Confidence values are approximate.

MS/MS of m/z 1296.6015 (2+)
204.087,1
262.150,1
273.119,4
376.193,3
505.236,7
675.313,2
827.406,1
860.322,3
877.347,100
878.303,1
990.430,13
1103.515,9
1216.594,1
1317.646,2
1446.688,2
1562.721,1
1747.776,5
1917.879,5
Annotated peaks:
262.15	y2 +SR
376.19	y3 +N
505.24	y4 +E
877.35	y7 +PC[+57.0215]D
990.43	y8 +I
1103.52	y9 +L
1216.59	y10 +I
1317.65	y11 +T
1446.69	y12 +E
1747.78	y15 +GED
1917.88	y17 +GL
273.12	b3 +GTN
675.31	b7
860.32	y7-NH3
827.41	b9-H2O
Proposed peptide: GTNLTGMGLGEDETILIPC[+57.0215]DENSR
How sure: very strong
Alternative assignments: none
Molecular formula: C105H174N30O42S2 | Mass error: +1.6 ppm | Intensity explained: 98% | Bonds covered: 12 of 23 | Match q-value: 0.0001 | Residues the ladder does not order: G1-N3, L4-M7, G8-L9, G10-D12, P18-D20, S23-R24

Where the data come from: Peptides were produced with trypsin as the protease. The data come from Q Exactive.